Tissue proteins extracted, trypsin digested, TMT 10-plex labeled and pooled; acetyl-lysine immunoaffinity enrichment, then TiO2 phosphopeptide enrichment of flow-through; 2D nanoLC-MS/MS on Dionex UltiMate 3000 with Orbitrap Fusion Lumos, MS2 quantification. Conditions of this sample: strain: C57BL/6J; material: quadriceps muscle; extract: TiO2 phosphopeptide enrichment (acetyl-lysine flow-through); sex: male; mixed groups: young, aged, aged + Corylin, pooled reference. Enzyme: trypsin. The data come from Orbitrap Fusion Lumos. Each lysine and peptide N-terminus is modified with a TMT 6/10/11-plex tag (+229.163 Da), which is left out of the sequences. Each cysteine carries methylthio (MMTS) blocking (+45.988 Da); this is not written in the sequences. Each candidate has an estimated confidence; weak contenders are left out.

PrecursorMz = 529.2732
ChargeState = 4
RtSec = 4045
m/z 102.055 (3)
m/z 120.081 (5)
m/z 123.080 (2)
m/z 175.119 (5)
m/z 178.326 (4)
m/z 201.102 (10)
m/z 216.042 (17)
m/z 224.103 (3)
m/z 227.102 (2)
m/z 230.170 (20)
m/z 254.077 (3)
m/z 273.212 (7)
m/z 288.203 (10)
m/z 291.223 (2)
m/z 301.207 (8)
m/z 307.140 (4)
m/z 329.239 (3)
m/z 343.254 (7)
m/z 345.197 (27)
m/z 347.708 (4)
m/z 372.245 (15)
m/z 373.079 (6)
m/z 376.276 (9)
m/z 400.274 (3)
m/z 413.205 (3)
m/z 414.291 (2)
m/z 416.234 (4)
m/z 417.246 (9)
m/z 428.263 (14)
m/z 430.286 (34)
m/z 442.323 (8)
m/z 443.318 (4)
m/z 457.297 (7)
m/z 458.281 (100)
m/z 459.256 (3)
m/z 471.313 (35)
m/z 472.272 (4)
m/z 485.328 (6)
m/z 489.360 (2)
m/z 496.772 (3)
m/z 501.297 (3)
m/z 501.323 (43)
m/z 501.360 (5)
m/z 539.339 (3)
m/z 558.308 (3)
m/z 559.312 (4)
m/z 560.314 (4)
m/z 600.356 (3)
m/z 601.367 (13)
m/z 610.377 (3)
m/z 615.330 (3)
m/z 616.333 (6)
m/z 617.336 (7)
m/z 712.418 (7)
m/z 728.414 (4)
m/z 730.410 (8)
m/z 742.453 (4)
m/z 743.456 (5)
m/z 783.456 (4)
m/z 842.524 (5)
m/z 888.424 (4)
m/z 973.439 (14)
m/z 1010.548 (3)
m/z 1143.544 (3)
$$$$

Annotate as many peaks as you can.
175.119 = y(1), 288.203 = y(2), 417.246 = y(3), 601.367 = y(5), 730.410 = y(6), 973.439 = y(7), 1143.544 = y(9), 301.207 = b(1), 372.245 = b(2), 471.313 = b(3), 712.418 = b(6), 783.456 = b(7), 1010.548 = b(10)-H2O, 273.212 = a(1), 443.318 = a(3), 102.055 = imm E, 216.042 = imm Y(ph), 230.170 = whole tag

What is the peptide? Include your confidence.
1. AAVPSGASTGIY[Phospho]EALELR - 0.99

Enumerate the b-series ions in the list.
b1, b2, b3, b6 and b7.

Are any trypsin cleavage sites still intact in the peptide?
No missed sites.

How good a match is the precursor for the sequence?
By calculation the m/z is 529.2738, which means an error of -1.1 ppm.

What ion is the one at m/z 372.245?
m/z 372.245 is labelled b(2), which refers to the first 2 residues (AA), charge 1+.